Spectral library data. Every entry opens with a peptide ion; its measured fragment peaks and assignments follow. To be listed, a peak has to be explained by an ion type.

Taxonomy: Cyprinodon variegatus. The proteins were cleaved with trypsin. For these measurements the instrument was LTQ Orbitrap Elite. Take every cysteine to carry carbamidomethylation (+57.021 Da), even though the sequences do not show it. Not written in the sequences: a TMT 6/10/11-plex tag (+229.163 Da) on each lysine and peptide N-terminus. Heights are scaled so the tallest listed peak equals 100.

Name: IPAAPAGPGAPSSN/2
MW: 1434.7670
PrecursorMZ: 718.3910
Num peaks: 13
133.061 7 y1
220.093 8 y2
230.170 100 tag ion
315.259 20 a1
343.254 35 b1
387.148 8 y4-NH3
404.178 22 y4
511.345 15 b3
554.387 8 a4
582.380 38 b4
750.471 13 b6
807.491 32 b7
1093.524 8 y13
Certainty: very high, 99%

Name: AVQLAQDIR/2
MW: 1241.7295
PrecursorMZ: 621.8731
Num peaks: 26
101.070 6 imm. Q
112.087 3 imm. R-NH3
158.092 7 y1-NH3
175.119 40 y1
230.170 66 tag ion
271.178 9 y2-NH3
273.213 16 a1
288.203 100 y2
301.207 28 b1
313.188 4 internal-QLA
315.130 7 internal-AQD
341.218 4 internal-VQL
372.281 9 a2
386.204 3 y3-NH3
400.275 24 b2
428.214 3 internal-LAQD
500.339 7 a3
528.334 45 b3
602.324 6 y5
613.424 6 a4
641.418 23 b4
712.454 12 b5
715.410 4 y6
843.470 6 y7
942.539 10 y8
955.542 17 b7
Certainty: very high, 99%

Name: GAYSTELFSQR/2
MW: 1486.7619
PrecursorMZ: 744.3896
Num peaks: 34
101.071 6 imm. Q
102.055 10 imm. E
120.081 42 imm. F
136.076 16 imm. Y
158.092 8 y1-NH3
175.119 57 y1
230.170 70 tag ion
259.197 11 a1
286.151 11 y2-NH3
287.191 21 b1
303.178 6 y2
318.130 8 internal-STE
330.234 24 a2
358.229 27 b2
373.183 13 y3-NH3
390.209 8 y3
493.298 12 a3
520.250 8 y4-NH3
521.293 20 b3
537.275 8 y4
608.324 26 b4
650.360 26 y5
681.377 10 a5
691.361 15 b5-H2O
709.372 38 b5
810.420 35 a6
820.402 11 b6-H2O
838.413 100 b6
880.449 7 y7
951.497 29 b7
967.483 11 y8
1130.542 14 y9
1201.577 6 y10
1487.768 60 prec
Certainty: very high, 99%

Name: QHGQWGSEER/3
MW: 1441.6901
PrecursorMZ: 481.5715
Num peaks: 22
101.070 13 imm. Q
102.055 5 imm. E
110.071 39 imm. H
158.093 6 y1-NH3
175.119 26 y1
186.088 4 internal-GQ
230.170 32 tag ion
287.135 8 y2-NH3
304.162 16 y2
330.234 24 a1
340.687 6 b4^2
358.229 54 b1
467.293 100 a2
495.288 55 b2
520.236 6 y4
552.309 39 b3
577.258 46 y5
652.373 4 a4
680.368 7 b4
763.336 27 y6
874.370 5 y7-NH3
931.393 4 y8-NH3
Certainty: very high, 99%